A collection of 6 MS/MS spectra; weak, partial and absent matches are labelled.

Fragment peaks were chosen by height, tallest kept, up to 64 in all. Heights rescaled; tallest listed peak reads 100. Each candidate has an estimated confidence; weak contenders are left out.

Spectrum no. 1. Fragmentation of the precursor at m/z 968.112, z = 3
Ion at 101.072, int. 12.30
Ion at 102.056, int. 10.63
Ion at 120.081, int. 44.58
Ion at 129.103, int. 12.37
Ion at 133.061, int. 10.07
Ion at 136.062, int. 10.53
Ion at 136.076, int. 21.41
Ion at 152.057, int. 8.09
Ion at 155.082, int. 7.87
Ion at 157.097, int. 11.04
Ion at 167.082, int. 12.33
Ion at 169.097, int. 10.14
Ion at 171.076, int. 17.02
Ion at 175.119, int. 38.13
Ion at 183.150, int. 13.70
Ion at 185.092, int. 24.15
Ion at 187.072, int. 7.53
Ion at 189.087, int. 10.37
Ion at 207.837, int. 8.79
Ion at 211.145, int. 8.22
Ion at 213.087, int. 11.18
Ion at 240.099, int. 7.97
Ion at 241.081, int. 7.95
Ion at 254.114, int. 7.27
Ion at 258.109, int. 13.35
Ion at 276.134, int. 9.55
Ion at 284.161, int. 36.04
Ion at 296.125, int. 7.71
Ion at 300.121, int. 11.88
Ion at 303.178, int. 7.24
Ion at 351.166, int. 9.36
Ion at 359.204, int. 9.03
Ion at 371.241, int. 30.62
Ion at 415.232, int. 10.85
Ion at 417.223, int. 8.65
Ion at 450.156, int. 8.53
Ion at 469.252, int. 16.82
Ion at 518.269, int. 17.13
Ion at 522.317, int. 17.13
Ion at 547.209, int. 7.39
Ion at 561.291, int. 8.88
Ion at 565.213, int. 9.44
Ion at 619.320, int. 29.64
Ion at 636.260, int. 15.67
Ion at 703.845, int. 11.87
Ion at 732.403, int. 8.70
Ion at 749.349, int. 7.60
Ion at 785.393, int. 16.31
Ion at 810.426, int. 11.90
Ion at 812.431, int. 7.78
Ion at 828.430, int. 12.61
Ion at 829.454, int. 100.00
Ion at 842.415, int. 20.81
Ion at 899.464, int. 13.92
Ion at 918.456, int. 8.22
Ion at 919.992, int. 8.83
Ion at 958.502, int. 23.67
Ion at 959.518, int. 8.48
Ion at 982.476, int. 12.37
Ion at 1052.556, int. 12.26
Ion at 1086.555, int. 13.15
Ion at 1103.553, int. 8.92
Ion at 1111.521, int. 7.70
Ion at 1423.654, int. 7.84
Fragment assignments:
175.12 y1
303.18 y2
417.22 y3
518.27 y4
619.32 y5
732.40 y6
829.45 y7
415.23 y7(2+)
958.50 y8
1086.56 y9
189.09 b2
812.43 y7-NH3
171.08 b2-H2O
284.16 b3-H2O
101.07 Imm-Q
102.06 Imm-E
120.08 Imm-F
Leading candidate: STLPSPPSS[+79.9663]PSSSSTTSFQEPLTTNQR with an M+1 precursor - 20%; alternatively STLPS[+79.9663]PPSSPSSSSTTSFQEPLTTNQR with an M+1 precursor - 15%; alternatively STLPSPPSSPSSSSTTS[+79.9663]FQEPLTTNQR with an M+1 precursor - 10%; alternatively STLPSPPSSPSSSSTT[+79.9663]SFQEPLTTNQR with an M+1 precursor - 10%; alternatively other - 45%
Localization is not certain.
Precursor neutral mass: 2901.314 Da (M+1 peak)

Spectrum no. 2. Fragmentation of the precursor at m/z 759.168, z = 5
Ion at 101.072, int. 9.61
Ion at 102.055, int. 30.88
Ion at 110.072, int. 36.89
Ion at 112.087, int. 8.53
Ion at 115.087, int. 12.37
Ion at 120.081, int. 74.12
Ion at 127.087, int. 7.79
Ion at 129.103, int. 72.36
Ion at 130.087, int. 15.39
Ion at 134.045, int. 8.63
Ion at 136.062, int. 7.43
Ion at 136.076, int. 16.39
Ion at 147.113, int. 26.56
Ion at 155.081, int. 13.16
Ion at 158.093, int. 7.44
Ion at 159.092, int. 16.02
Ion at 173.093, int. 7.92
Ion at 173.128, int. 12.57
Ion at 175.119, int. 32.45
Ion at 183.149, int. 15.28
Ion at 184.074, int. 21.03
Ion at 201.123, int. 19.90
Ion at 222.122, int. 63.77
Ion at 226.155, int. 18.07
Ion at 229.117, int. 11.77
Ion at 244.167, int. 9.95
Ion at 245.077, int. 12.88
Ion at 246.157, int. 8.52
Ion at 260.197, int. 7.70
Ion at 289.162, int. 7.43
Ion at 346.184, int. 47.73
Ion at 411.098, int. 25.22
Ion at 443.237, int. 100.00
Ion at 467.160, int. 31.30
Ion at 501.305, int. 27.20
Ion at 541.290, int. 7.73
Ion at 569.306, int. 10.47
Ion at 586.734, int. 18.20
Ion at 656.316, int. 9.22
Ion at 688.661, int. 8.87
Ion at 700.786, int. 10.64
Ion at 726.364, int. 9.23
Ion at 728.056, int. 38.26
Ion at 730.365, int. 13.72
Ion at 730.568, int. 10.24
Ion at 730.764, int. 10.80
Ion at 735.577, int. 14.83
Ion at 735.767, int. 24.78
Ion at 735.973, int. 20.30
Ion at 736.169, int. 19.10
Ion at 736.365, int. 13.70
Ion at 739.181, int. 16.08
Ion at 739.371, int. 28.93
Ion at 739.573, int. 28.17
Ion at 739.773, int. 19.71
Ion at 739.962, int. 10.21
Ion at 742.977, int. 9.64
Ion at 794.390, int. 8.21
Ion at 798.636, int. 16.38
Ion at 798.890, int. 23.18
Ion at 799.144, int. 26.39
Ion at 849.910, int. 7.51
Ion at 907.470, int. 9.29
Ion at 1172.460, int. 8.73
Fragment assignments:
147.11 y1
260.20 y2
501.31 y5
201.12 b2
541.29 b9(2+)
656.32 b11(2+)
129.10 y1-H2O
130.09 y1-NH3
173.13 a2
101.07 Imm-Q
102.06 Imm-E
112.09 Imm-R-NH3
Leading candidate: SIRPVRQEDDDASVSEREPSRPSTAPSATS[+79.9663]PGSIK with an M+2 precursor - 30%; alternatively SIRPVRQEDDDASVSEREPSRPSTAPS[+79.9663]ATSPGSIK with an M+2 precursor - 5%; alternatively SIRPVRQEDDDASVSEREPSRPSTAPSAT[+79.9663]SPGSIK with an M+2 precursor - 5%; alternatively SIRPVRQEDDDAS[+79.9663]VSEREPSRPSTAPSATSPGSIK with an M+2 precursor - 5%; alternatively other - 55%
Localization is not certain.
Precursor neutral mass: 3790.804 Da (M+2 peak)

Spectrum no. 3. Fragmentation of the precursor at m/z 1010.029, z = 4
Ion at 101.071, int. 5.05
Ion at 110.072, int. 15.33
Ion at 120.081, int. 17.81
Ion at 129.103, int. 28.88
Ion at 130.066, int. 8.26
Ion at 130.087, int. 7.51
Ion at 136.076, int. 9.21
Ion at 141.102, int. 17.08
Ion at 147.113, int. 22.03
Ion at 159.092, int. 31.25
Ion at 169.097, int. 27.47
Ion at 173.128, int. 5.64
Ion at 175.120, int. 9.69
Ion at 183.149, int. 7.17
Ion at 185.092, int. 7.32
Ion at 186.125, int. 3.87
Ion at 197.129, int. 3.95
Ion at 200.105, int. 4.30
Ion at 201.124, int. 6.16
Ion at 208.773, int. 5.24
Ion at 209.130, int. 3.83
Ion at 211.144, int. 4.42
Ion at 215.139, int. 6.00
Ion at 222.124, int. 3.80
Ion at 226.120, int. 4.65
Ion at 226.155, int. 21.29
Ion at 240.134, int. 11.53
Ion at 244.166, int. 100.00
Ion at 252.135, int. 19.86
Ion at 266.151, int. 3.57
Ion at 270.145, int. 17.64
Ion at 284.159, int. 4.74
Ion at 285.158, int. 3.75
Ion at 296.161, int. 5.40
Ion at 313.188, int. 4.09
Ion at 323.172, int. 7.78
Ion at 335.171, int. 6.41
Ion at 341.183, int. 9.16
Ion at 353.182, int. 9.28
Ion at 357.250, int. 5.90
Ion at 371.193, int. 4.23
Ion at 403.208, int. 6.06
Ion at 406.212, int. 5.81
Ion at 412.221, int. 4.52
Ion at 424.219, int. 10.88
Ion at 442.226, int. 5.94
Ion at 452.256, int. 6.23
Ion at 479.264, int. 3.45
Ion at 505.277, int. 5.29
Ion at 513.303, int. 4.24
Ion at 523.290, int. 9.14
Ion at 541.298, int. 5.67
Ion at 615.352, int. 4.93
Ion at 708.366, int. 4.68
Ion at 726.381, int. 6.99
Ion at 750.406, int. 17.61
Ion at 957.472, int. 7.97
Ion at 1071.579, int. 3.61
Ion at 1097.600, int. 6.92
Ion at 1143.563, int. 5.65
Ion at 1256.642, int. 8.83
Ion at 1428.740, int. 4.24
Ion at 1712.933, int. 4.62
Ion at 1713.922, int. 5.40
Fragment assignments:
147.11 y1
244.17 y2
357.25 y3
1097.60 y10
412.22 y11(3+)
750.41 y14(2+)
169.10 b2
240.13 b3
341.18 b4
442.23 b5
541.30 b6
726.38 b8
129.10 y1-H2O
130.09 y1-NH3
226.16 y2-H2O
222.12 b3-H2O
323.17 b4-H2O
424.22 b5-H2O
523.29 b6-H2O
708.37 b8-H2O
141.10 a2
313.19 a4
513.30 a6
173.13 int(TV-CO)
183.15 int(PL-CO)
185.09 int(PS)
197.13 int(PV)
201.12 int(TV)
211.14 int(PL)
226.12 int(QP)
252.14 int(PAT-H2O)
266.15 int(PPA)
270.15 int(PAT)
285.16 int(VGQ)
371.19 int(PATT)
403.21 int(PPAH)
101.07 Imm-Q
110.07 Imm-H
159.09 Imm-W
Leading candidate: APATTVGQPSLNPLSRPVPIDGSVT[+79.9663]PPAHPTADGLWIPK with an M+2 precursor - 40%; alternatively APATTVGQPSLNPLSRPVPIDGS[+79.9663]VTPPAHPTADGLWIPK with an M+2 precursor - 20%; alternatively APATTVGQPSLNPLS[+79.9663]RPVPIDGSVTPPAHPTADGLWIPK with an M+2 precursor - 15%; alternatively APATTVGQPS[+79.9663]LNPLSRPVPIDGSVTPPAHPTADGLWIPK with an M+2 precursor - 10%
Localization is not certain.
Protein match: Trehalose-phosphatase (NCU05041, Q7RX47)
Precursor neutral mass: 4036.087 Da (M+2 peak)

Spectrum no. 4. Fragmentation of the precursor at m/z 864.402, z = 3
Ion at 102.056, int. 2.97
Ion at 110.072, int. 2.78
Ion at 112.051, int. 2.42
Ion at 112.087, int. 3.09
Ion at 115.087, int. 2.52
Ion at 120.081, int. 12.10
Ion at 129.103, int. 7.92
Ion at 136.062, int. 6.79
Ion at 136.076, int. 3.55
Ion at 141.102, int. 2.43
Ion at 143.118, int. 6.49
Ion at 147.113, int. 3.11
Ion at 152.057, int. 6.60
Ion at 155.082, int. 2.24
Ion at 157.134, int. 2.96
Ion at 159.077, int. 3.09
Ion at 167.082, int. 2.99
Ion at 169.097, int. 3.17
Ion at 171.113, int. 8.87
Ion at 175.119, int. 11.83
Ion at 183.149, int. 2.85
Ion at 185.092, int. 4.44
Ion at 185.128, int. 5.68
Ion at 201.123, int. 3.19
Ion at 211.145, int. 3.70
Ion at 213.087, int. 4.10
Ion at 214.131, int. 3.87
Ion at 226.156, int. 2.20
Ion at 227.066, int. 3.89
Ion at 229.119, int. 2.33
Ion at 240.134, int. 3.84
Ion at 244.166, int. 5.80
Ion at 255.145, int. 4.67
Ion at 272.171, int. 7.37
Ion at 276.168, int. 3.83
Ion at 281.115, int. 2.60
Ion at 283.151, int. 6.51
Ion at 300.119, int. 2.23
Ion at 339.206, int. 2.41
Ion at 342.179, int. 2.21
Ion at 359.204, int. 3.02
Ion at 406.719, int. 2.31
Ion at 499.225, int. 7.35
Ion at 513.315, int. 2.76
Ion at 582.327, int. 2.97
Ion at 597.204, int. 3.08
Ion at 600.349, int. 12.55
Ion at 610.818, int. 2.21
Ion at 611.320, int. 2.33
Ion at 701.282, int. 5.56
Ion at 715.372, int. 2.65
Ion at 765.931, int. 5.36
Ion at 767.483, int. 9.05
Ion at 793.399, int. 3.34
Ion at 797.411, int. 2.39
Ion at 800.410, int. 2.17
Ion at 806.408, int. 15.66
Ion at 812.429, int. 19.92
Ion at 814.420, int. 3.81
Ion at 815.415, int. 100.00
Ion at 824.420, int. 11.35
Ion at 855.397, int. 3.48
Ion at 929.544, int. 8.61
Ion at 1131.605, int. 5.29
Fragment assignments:
175.12 y1
513.32 y5
600.35 y6
715.37 y7
812.43 y8
406.72 y8(2+)
185.13 b2
582.33 y6-H2O
157.13 a2
102.06 Imm-E
112.09 Imm-R-NH3
Leading candidate: LAASPSPAAVDSGDEDT[+79.9663]LPDSPAAVR with an M+2 precursor - 25%; alternatively LAAS[+79.9663]PSPAAVDSGDEDTLPDSPAAVR with an M+2 precursor - 15%; alternatively LAASPS[+79.9663]PAAVDSGDEDTLPDSPAAVR with an M+2 precursor - 10%; alternatively LAASPSPAAVDS[+79.9663]GDEDTLPDSPAAVR with an M+2 precursor - 5%; alternatively other - 45%
Localization is not certain.
Precursor neutral mass: 2590.184 Da (M+2 peak)

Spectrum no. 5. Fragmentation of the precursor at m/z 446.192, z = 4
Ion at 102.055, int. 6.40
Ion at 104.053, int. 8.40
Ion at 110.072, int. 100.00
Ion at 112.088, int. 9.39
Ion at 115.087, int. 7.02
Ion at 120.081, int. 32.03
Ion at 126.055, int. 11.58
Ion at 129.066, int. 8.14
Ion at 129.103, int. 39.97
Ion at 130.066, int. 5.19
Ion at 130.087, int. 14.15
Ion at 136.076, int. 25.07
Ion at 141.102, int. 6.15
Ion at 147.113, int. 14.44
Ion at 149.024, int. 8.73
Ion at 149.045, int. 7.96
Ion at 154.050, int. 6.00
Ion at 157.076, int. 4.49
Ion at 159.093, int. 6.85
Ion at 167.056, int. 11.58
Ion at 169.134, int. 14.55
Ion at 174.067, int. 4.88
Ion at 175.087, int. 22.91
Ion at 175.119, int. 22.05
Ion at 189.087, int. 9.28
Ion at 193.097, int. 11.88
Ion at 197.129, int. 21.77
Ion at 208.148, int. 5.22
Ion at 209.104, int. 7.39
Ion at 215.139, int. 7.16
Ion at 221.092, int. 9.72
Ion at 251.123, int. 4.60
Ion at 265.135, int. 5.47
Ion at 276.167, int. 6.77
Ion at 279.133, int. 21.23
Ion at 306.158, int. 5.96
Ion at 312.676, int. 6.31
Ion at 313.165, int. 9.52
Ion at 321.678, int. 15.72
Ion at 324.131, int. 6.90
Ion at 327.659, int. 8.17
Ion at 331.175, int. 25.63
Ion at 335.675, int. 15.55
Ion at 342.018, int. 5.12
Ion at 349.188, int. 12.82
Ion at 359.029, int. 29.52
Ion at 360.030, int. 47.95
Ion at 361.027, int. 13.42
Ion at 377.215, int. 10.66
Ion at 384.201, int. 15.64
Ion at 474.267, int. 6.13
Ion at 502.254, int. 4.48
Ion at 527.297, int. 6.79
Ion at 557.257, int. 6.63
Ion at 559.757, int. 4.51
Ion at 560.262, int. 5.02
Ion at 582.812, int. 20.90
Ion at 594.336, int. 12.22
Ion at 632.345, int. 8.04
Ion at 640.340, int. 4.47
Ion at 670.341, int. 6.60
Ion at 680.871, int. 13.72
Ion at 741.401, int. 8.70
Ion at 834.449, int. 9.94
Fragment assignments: no ion series assigned
Leading candidate: no peptide assigned
Precursor neutral mass: 1780.739 Da

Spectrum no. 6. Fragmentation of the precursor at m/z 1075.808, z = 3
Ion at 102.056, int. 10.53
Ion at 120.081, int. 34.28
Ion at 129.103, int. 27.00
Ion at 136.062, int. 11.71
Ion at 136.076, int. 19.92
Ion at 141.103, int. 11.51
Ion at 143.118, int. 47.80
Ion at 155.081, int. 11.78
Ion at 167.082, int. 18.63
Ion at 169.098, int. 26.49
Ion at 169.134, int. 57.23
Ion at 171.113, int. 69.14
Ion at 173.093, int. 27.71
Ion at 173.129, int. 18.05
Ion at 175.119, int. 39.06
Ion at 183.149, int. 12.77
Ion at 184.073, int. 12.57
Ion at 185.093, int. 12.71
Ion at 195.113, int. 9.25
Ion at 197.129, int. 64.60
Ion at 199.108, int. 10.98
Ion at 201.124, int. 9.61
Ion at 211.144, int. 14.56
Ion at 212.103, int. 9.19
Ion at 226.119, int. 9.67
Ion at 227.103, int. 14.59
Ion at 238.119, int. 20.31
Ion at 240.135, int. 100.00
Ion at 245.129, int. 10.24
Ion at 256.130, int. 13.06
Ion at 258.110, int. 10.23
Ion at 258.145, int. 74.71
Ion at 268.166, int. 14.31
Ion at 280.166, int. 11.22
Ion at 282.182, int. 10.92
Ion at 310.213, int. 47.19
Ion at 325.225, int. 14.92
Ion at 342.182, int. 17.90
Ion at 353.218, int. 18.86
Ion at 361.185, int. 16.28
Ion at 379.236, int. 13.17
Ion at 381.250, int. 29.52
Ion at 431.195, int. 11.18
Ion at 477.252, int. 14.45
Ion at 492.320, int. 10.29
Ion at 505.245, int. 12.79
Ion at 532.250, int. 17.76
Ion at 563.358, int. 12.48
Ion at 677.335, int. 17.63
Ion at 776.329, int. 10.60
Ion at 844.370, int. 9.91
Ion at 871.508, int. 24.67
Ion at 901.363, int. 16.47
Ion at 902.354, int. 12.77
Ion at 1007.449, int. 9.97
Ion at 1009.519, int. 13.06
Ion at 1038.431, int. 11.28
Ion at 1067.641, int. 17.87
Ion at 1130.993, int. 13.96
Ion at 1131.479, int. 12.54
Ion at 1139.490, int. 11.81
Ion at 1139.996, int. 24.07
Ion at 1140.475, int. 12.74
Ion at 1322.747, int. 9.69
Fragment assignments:
175.12 y1
361.19 y3
238.12 y4(2+)
532.25 y5
171.11 b2
258.15 b3
258.11 y5-NH3(2+)
844.37 y8-H3PO4
1038.43 y10-H3PO4
240.14 b3-H2O
353.22 b4-H2O
143.12 a2
226.12 int(APG)
282.18 int(LAP)
310.21 int(LPV)
381.25 int(PVLA)
431.20 int(PGFE)
102.06 Imm-E
120.08 Imm-F
Leading candidate: AVSLPVLAPGFENGGTS[+79.9663]PNSLHGS[+79.9663]NEGNGER with an M+1 precursor - 45%; alternatively AVSLPVLAPGFENGGTSPNS[+79.9663]LHGS[+79.9663]NEGNGER with an M+1 precursor - 30%; alternatively AVSLPVLAPGFENGGT[+79.9663]SPNSLHGS[+79.9663]NEGNGER with an M+1 precursor - 10%; alternatively other - 15%
Localization is not certain.
Precursor neutral mass: 3224.402 Da (M+1 peak)

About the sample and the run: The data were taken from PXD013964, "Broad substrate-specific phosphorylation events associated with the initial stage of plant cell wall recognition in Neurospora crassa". The biological material was derived from Neurospora crassa. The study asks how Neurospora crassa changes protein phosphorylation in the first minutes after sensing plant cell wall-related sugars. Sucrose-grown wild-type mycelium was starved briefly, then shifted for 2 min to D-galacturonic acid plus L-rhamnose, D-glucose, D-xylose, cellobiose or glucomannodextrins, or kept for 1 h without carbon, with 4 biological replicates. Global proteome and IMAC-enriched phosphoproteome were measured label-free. The digesting enzyme was trypsin. Note that the instrument was Q Exactive.